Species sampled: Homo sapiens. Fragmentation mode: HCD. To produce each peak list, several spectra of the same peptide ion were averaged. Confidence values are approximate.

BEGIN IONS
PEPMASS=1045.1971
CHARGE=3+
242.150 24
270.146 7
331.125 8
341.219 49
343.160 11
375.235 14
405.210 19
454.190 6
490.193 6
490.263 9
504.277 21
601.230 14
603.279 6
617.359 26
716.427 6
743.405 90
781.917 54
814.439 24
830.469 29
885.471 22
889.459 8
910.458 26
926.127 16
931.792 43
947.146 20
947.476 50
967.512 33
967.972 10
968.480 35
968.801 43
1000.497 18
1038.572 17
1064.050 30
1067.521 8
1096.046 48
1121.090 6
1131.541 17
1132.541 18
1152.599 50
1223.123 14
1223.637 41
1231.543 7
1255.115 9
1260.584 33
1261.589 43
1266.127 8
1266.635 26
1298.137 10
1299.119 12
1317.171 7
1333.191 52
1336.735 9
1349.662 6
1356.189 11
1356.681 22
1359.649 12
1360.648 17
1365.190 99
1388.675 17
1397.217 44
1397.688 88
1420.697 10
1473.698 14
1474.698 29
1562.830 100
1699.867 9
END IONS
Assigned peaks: int(IQ) (242.150), b3 (341.219), int(PTSG) (343.160), y3 (405.210), int(PTSGM(ox)) (490.193), y4 (504.277), int(PTSGM(ox)I) (603.279), y5 (617.359), y6 (716.427), y14²⁺ (781.917), y7 (830.469), y26³⁺ (931.792), b18-NH3²⁺ (947.476), y8 (967.512), b10 (1000.497), y9 (1038.572), y20-CH4SO²⁺ (1064.050), y19²⁺ (1067.521), y20²⁺ (1096.046), y10 (1152.599), y11 (1223.637), y24-CH4SO²⁺ (1266.127), y24²⁺ (1298.137), y12 (1336.735), b26-H2O²⁺ (1356.189), b26-NH3²⁺ (1356.681), b26²⁺ (1365.190), y26-NH3²⁺ (1388.675), y26²⁺ (1397.217), y14 (1562.830), y15 (1699.867)
Sequence: VIQPTSGM(ox)IGSLSM(ox)HPELANAHNVIVTER
P(correct): 99%
PTMs: oxidation on M8 and oxidation on M14
Formula: C133H221N39O44S2
Bonds covered: 16 of 28
Species: Homo sapiens